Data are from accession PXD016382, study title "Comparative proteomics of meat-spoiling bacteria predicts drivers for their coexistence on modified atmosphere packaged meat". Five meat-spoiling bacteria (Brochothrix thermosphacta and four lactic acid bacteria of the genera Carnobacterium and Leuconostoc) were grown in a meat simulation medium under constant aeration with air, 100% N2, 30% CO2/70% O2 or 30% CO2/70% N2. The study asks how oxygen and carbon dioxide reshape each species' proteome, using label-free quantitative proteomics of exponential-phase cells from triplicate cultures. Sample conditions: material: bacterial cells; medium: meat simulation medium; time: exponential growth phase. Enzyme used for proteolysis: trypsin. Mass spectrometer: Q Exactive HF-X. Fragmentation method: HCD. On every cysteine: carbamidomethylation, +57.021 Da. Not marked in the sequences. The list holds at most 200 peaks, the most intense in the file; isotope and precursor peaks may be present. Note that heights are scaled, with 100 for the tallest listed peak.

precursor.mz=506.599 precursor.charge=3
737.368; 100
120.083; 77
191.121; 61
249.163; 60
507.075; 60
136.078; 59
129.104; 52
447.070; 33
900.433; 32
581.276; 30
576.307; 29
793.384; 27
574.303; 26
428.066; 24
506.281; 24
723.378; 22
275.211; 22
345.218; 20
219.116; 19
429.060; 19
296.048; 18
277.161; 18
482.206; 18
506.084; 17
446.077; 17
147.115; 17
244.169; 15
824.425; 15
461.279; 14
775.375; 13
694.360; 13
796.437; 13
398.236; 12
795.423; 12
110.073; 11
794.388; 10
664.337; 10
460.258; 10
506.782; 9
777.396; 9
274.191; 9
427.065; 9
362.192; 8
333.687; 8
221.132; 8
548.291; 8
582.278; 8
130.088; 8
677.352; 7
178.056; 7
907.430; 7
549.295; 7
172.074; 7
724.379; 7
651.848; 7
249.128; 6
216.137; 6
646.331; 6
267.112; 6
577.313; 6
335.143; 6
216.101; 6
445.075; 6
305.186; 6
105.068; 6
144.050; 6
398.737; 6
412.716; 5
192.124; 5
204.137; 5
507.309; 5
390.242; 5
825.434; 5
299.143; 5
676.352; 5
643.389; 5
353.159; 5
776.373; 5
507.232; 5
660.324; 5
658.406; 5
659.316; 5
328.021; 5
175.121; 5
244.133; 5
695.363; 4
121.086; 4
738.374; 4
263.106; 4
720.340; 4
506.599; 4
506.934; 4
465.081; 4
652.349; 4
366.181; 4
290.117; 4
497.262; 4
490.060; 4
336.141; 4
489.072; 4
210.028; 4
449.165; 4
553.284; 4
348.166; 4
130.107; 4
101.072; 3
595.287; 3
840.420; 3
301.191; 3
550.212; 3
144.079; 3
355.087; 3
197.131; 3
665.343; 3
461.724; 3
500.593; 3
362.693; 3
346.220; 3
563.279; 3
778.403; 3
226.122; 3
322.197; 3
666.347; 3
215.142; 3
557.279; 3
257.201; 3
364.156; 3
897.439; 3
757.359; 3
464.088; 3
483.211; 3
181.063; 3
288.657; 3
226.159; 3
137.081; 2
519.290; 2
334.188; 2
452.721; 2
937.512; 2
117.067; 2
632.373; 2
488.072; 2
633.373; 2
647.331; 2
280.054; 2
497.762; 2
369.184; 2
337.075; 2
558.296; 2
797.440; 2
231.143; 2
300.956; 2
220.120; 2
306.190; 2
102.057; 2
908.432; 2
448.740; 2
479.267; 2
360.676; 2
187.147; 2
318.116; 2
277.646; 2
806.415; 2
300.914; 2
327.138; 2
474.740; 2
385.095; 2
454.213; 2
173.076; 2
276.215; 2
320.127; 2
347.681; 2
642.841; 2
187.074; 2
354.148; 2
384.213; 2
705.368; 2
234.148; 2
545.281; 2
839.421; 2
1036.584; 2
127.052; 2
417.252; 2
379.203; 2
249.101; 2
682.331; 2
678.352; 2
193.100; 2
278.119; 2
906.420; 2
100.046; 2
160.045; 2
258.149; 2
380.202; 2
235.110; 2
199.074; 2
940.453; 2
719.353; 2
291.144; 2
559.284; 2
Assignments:
y1	147.115
y2	275.211
y3	390.242
y4	461.279
y4^2	231.143
y5	576.307
y5^2	288.657
y6	723.378
y6^2	362.192
y7	824.425
y7^2	412.716
y8	937.512
y9	1036.584
y11^2	651.848
b2	216.101
b3	353.159
b4	482.206
b5	581.276
b5^2	291.144
b6	694.360
b6^2	347.681
y1-H2O	129.104
y1-NH3	130.088
y2-H2O	257.201
y5-H2O	558.296
y5-NH3	559.284
y6-H2O	705.368
y7-H2O	806.415
y8-H2O^2	460.258
y11-H2O^2	642.841
b2-NH3	199.074
b6-H2O	676.352
b7-H2O	777.396
a4	454.213
a5	553.284
precursor-H2O^3	500.593
precursor^3	506.599
int TFD	364.156
int HEV	366.181
int HEVL	479.267
imm Q	101.072
imm E	102.057
imm H	110.073
imm F	120.083
imm F iso1	121.086
y1-H2O iso1	130.107
y2 iso1	276.215
y6^2 iso1	362.693
b4 iso1	483.211
precursor^3 iso1	506.934
y5 iso1	577.313
b5 iso1	582.278
y11^2 iso1	652.349
b6 iso1	695.363
y6 iso1	724.379
b7-H2O iso1	778.403
y7 iso1	825.434
First choice: SQHEVLTFDADKK - 99%
Calculated mass: 1516.7522 Da; Bond coverage: 11 of 12; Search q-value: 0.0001; Protein: FAD-dependent oxidoreductase (RAK27_10280, A0AAW9K4C9); Taxon: Carnobacterium maltaromaticum